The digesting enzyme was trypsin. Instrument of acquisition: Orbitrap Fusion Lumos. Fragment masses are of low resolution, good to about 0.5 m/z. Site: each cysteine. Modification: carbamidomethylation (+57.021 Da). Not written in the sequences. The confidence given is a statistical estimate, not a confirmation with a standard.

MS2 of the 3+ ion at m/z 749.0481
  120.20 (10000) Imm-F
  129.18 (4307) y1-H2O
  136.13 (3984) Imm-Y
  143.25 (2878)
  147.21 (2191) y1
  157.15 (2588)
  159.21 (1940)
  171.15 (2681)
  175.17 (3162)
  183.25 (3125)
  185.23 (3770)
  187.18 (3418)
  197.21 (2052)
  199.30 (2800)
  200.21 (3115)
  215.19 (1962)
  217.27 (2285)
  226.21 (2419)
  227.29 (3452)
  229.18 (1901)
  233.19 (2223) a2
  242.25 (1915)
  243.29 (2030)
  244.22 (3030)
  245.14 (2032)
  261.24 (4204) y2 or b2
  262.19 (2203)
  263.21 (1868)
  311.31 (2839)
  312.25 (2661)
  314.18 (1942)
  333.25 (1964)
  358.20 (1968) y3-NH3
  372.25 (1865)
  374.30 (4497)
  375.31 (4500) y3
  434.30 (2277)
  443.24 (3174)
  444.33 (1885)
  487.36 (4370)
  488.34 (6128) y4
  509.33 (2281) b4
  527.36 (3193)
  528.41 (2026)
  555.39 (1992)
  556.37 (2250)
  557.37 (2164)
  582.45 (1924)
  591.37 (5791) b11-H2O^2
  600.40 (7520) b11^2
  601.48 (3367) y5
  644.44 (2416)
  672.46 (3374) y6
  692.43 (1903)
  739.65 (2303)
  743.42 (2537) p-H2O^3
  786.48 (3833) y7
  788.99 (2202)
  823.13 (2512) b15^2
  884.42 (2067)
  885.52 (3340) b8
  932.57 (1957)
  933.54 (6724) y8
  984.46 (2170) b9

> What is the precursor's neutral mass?
A neutral mass of 2244.122 Da follows from (m/z − 1.00728) × 3.

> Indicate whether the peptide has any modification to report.
Yes, as follows: oxidation on M6.

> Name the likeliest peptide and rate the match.
  YPFTAM[Oxidation]TGVNTLFNALLNNK 99%

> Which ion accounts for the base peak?
m/z 120.20 is labelled Imm-F, which refers to the immonium ion of phenylalanine.